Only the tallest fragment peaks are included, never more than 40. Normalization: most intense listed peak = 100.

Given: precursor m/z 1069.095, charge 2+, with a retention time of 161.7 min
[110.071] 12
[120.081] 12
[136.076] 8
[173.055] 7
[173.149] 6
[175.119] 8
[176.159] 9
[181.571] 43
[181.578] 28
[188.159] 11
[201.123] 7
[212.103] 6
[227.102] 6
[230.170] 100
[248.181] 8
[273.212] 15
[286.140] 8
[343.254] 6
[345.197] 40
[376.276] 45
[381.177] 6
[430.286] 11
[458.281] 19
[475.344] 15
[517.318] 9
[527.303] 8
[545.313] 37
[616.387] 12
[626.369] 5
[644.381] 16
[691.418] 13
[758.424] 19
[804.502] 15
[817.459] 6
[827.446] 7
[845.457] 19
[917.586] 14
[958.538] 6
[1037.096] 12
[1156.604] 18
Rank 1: [TMT6plex]-DLSVNSLM[Oxidation]DILSEVK[TMT6plex] (prob. 0.99)
Modifications: a TMT 6/10/11-plex tag on the N-terminus, oxidation on M8 and a TMT 6/10/11-plex tag on K15
Chemical formula: C87[13C]8H163N19[15N]2O31S
Share of listed intensity explained: 70%
Backbone bonds with an ion: 12 of 14
Order not fixed by the main ion series: M8-D9, S12-E13
Fragment annotation: y1 376.276; y2 475.344; y4 691.418; y5 804.502; y6 917.586; b1 345.197; b2 458.281; b3 545.313; b4 644.381; b5 758.424; b6 845.457; b7 958.538; b3-H2O 527.303; b4-H2O 626.369; b6-H2O 827.446; b9-CH4SO 1156.604; a2 430.286; a3 517.318; a4 616.387; a6 817.459; p-CH4SO++ 1037.096; int. LS 201.123; whole tag 230.170

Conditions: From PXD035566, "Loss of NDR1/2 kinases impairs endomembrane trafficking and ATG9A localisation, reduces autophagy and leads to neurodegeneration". Species of origin: Mus musculus. Experimental condition: strain: C57BL/6J background; material: hippocampus; time: postnatal day 20; extract: total proteome (phospho-enrichment flow-through), high-pH reversed-phase fraction; tmt mix: 5 control and 5 Ndr1/2 double knockout hippocampi; fraction: high-pH fraction 4. Enzyme: trypsin. Acquisition: HCD on Orbitrap Eclipse.